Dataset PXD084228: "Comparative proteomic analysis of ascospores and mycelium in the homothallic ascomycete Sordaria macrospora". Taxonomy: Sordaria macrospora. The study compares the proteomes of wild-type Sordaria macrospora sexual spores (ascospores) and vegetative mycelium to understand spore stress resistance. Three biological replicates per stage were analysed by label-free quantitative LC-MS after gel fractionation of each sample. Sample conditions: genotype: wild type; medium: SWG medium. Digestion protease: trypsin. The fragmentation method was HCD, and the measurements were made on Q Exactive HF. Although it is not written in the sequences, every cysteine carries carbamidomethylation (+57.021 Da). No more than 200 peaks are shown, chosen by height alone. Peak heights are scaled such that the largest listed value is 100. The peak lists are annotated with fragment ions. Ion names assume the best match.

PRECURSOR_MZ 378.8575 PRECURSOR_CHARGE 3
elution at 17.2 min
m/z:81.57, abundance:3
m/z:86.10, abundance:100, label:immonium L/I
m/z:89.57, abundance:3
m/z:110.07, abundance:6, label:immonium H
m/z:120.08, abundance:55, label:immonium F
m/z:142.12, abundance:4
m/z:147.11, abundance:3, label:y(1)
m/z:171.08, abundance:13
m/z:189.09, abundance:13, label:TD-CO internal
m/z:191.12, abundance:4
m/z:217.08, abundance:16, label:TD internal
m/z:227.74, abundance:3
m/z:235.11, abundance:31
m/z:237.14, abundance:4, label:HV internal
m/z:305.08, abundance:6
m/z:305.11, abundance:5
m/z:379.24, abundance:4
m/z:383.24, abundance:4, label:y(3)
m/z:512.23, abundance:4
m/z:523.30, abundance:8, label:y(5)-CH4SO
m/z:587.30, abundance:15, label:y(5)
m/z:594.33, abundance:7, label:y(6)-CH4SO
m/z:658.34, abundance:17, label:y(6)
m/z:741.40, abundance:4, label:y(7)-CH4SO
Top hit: ITDFAGM[Oxidation]HVK [0.90]
Modifications: oxidation on M7; Molecular formula: C50H79N13O15S; Error: -2.9 ppm; Backbone bonds with an ion: 4 of 9; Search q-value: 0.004; Source protein: Isoleucine--tRNA ligase, cytoplasmic (SMACR_07812, A0A8S8ZH26); Residues: 358-367; Precursor neutral mass: 1133.551 Da